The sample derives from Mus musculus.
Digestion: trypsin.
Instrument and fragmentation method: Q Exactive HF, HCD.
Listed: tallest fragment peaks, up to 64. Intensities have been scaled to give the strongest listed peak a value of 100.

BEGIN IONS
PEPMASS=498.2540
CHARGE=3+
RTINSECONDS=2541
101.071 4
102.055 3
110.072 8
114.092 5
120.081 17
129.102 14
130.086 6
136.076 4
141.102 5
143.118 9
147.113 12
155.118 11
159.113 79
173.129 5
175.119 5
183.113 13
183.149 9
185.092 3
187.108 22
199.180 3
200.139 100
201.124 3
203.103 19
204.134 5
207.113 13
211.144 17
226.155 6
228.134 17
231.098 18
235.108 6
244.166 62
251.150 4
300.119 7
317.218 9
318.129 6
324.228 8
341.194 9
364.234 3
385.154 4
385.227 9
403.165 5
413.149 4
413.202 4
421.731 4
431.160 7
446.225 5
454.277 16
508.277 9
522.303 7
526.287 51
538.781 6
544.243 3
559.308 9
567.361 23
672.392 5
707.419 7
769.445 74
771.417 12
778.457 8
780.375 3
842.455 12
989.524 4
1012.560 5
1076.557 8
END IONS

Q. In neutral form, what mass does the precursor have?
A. Neutral mass = 3 × (m/z − 1.00728) = 1491.740 Da.

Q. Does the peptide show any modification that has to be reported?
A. Yes: oxidation on M9.

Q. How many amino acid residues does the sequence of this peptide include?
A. Residue count: 14.

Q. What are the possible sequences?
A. SVTESFAGM(+15.99)IHGLK (high)

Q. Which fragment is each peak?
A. y1 = 147.113; y3 = 317.218; y3^2+ = 159.113; y4 = 454.277; y5 = 567.361; y7 = 771.417; y8 = 842.455; y8^2+ = 421.731; y9 = 989.524; y10 = 1076.557; y10^2+ = 538.781; b2 = 187.108; y1-18 = 129.102; y1-17 = 130.086; y7-64 = 707.419; y8-64 = 778.457; y10-64 = 1012.560; internal TES-18 = 300.119; internal TES = 318.129; imm E = 102.055; imm H = 110.072; imm F = 120.081